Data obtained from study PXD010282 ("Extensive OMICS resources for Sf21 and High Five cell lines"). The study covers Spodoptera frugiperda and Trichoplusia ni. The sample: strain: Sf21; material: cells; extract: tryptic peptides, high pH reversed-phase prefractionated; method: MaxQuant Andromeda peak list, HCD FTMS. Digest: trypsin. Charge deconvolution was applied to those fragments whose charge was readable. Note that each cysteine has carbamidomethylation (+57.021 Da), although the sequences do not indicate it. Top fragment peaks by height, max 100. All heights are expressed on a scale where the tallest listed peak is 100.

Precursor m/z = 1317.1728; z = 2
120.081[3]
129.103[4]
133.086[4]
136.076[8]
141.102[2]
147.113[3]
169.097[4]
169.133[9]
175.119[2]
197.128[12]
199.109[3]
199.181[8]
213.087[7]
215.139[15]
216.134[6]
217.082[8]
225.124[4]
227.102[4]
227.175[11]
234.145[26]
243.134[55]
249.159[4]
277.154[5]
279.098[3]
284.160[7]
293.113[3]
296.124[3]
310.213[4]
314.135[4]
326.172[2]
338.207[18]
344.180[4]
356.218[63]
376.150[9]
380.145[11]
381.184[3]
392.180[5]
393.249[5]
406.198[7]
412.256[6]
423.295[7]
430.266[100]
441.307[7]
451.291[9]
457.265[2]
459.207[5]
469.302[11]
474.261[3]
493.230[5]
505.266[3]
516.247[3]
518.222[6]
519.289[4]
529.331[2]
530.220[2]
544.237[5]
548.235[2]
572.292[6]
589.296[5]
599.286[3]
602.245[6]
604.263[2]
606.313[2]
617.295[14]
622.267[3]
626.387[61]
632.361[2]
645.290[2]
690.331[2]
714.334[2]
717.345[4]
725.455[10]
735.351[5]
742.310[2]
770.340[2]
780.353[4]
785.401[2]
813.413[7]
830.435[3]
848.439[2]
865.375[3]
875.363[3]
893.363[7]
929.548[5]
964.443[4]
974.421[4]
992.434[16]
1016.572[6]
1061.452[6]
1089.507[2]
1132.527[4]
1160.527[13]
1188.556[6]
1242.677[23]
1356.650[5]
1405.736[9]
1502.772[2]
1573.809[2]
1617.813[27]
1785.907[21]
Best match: ELLIYDTPAPDYPESGFVPVPVSK
Estimated confidence: 99%
Alternative assignments: none in contention
Theoretical neutral mass: 2632.3312 Da
Matched intensity: 78%
Backbone bonds with an ion: 16 of 23
Measured neutral mass: 2632.331 Da
Annotation: 430.266: y4, 356.218: b3, 626.387: y6, 243.134: b2, 1617.813: y15, 234.145: y2, 1242.677: y12, 1785.907: y17, 338.207: b3-H2O, 215.139: a2, 617.295: PESGFV internal, 197.128: VP internal, 227.175: LL internal, 380.145: YDT internal, 469.302: b4, 725.455: y7, 451.291: b4-H2O, 1405.736: y13, 376.150: PDY internal, 169.133: VP-CO internal, 199.181: LL-CO internal, 217.082: DT internal, 136.076: immonium Y, 284.160: PVS internal, 213.087: PD internal, 441.307: a4, 412.256: y4-H2O, 1016.572: y10, 602.245: PDYPE internal, 216.134: y2-H2O, 518.222: PESGF internal, 392.180: IYD internal, 277.154: IY internal, 929.548: y9, 544.237: PAPDY internal, 493.230: IYDT internal, 393.249: VPVP internal, 169.097: PA internal, 225.124: b2-H2O, 314.135: DTP internal, 227.102: PE internal, 129.103: y1-H2O, 249.159: IY-CO internal, 147.113: y1, 279.098: YD internal, 296.124: DTP-H2O internal, 505.266: LIYD internal, 830.435: b7-H2O, 120.081: immonium F, 199.109: TP internal, 529.331: y5, 632.361: b5, 848.439: b7, 141.102: PA-CO internal